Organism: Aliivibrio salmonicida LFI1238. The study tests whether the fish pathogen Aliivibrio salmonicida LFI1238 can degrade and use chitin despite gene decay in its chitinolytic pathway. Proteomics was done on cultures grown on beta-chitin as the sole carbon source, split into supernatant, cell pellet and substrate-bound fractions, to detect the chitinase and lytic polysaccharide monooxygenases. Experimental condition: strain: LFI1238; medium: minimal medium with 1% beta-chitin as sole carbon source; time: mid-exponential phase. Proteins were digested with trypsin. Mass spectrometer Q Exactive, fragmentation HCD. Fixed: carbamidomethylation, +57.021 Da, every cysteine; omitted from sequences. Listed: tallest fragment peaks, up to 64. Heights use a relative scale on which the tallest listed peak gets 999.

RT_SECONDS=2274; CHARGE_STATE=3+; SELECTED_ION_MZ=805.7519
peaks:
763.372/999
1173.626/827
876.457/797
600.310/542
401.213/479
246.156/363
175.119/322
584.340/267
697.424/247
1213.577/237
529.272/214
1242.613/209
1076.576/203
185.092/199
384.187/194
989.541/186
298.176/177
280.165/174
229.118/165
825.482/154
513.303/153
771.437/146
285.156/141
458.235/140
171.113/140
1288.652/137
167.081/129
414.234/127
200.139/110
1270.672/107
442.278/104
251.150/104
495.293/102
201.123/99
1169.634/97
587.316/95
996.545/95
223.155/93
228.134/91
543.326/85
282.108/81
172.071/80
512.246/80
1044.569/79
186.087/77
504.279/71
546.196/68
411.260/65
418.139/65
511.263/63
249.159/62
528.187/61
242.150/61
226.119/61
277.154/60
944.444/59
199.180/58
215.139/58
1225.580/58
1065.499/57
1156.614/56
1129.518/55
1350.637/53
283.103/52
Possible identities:
* IGDKVALQGNMDPSILYAQPER: near certain, 99%
Calculated mass: 2414.2264 Da | Precursor error: +3.1 ppm | Intensity explained: 74% | Cleavages seen: 17 of 21 | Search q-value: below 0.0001 | Species: Aliivibrio salmonicida | Neutral mass: 2414.234 Da | Residues whose order the peaks leave open: I1-G2, D3-K4, G9-N10, P20-E21
Matched peaks:
763.372 → y6
1173.626 → y10
876.457 → y7
600.310 → y5
401.213 → y3
175.119 → y1
584.340 → b6
697.424 → b7
529.272 → y4
1242.613 → b12
1076.576 → y9
185.092 → int(PS)
384.187 → y3-17
989.541 → y8
298.176 → int(PSI)
280.165 → int(PSI-18)
825.482 → b8
513.303 → b5
171.113 → b2
1288.652 → y11
167.081 → int(PS-18)
414.234 → b4
495.293 → b5-18
201.123 → int(SI)
587.316 → y10^2
996.545 → b10
172.071 → int(GN)
512.246 → y4-17
186.087 → int(QG)
411.260 → int(PSIL)
418.139 → int(GNMD)
511.263 → y4-18
249.159 → int(LY-28)
242.150 → int(LQ)
226.119 → int(QP)
277.154 → int(LY)
1225.580 → b12-17
Probable second peptide in the scan: VEITGNNIDITPGIR [z=2] - b2 229.118, y4 442.278, y5 543.326, y7 771.437, y11 1169.634, y12 1270.672